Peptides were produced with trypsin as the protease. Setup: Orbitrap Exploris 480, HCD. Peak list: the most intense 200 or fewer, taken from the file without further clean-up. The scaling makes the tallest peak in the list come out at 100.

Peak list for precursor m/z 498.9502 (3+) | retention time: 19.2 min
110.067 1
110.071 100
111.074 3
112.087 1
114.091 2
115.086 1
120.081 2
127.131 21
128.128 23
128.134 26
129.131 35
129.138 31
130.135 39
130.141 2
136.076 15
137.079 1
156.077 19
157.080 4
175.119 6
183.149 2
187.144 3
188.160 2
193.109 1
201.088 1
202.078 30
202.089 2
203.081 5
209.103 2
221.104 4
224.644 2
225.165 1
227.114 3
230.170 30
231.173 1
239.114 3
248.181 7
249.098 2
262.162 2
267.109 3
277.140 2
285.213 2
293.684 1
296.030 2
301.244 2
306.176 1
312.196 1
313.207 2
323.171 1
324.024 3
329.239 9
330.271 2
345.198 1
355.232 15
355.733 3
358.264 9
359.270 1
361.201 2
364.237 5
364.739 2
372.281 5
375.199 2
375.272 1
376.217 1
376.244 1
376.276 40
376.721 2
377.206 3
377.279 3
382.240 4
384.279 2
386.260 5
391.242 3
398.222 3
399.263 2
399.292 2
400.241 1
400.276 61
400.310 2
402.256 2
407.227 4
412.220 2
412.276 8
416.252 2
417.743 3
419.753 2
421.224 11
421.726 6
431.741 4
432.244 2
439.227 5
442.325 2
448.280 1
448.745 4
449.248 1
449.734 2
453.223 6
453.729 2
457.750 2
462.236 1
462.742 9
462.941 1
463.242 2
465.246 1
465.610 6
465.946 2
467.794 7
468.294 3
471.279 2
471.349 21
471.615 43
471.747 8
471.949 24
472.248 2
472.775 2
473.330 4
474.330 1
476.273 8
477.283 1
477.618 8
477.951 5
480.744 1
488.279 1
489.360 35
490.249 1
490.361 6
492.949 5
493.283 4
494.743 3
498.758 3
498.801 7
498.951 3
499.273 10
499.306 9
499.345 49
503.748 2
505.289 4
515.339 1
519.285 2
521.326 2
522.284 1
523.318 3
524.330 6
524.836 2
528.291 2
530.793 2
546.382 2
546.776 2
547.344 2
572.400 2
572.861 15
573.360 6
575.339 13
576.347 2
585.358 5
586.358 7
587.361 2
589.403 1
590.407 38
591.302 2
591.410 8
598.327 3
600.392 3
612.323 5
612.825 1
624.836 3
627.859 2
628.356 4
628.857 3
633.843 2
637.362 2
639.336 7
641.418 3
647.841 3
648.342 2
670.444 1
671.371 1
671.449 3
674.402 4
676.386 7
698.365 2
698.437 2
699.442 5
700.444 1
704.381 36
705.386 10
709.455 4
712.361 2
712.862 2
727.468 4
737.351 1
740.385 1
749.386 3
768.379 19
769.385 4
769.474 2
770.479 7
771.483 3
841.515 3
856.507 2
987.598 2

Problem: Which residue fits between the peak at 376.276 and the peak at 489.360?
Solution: They sit 113.084 apart, and that matches leucine or isoleucine (L/I) (residue mass 113.084).

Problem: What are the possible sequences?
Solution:
* [+229.1629]-M[+15.9949]VYEHTIK[+229.1629], probability 0.99

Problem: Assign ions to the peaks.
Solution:
110.071 → imm(H)
376.276 → y1
130.135 → reporter
590.407 → y3
704.381 → b4-CH4SO
129.131 → reporter
489.360 → y2
129.138 → reporter
230.170 → intact tag
128.134 → reporter
128.128 → reporter
471.349 → y2-H2O
127.131 → reporter
768.379 → b4
355.232 → y4-H2O(2+)
136.076 → imm(Y)
575.339 → b3-CH4SO
705.386 → b4-CH4SO M+1
358.264 → y1-H2O
476.273 → b2
477.618 → p-CH4SO(3+)
591.410 → y3 M+1
412.276 → b2-CH4SO
639.336 → b3
453.223 → b5(2+)
490.361 → y2 M+1
364.237 → y4(2+)
492.949 → p-H2O(3+)
477.951 → p-CH4SO(3+) M+1
727.468 → y4
493.283 → p-H2O(3+) M+1
709.455 → y4-H2O
769.385 → b4 M+1
498.951 → p(3+)
111.074 → imm(H) M+1
377.279 → y1 M+1
377.206 → b1
355.733 → y4-H2O(2+) M+1
494.743 → b6-H2O(2+)
130.141 → reporter
576.347 → b3-CH4SO M+1
419.753 → y5-H2O(2+)
572.400 → y3-H2O
503.748 → b6(2+)
453.729 → b5(2+) M+1
856.507 → y5
364.739 → y4(2+) M+1
740.385 → a4
359.270 → y1-H2O M+1
231.173 → intact tag M+1
448.280 → a2
137.079 → imm(Y) M+1

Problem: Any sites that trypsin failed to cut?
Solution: Missed cleavages: none.

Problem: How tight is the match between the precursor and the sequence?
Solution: The m/z calculates to 498.9512, so the error is -2.0 ppm.